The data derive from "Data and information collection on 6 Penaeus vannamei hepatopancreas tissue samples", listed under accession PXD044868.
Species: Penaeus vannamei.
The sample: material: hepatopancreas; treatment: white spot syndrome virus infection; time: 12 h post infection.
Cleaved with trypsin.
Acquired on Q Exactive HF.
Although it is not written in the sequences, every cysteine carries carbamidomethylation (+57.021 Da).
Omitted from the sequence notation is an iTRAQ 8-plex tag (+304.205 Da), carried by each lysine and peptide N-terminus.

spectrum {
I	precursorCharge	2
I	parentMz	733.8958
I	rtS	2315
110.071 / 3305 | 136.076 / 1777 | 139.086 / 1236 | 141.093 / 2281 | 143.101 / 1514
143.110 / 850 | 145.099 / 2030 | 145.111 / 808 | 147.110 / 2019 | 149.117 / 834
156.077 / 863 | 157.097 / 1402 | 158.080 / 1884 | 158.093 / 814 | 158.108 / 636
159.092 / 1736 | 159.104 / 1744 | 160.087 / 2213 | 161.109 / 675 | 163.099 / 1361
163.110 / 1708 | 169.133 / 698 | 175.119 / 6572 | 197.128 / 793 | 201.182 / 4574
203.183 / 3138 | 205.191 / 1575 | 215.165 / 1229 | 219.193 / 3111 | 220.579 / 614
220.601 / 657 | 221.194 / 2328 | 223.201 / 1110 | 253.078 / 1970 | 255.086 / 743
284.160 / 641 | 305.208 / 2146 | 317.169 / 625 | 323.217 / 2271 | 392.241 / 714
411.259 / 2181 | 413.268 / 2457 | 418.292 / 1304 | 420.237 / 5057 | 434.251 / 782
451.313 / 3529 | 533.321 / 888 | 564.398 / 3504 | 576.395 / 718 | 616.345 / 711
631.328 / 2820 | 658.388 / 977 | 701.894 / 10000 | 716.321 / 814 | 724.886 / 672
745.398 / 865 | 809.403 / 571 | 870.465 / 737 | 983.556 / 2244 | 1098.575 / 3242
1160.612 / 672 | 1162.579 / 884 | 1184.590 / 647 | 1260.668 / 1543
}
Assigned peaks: 175.119 -> y1 +R, 658.388 -> y5, 420.237 -> b1 +D, 533.321 -> b2 +L, 809.403 -> b4 +M(+15.99)E, 158.093 -> y1-NH3, 870.465 -> y7-CH4SO, 983.556 -> y8-CH4SO, 745.398 -> b4-CH4SO, 392.241 -> a1, 701.894 -> parent-CH4SO++, 724.886 -> parent-H2O++
Call: DLM(+15.99)ELQLER (90%)
Modifications: oxidation on M3
Elemental formula: C55[13C]7H107N16[15N]O21S
Theoretical neutral mass: 1465.7753 Da
Precursor error: +1.2 ppm
Intensity explained: 26%
Cleavages seen: 4 of 8
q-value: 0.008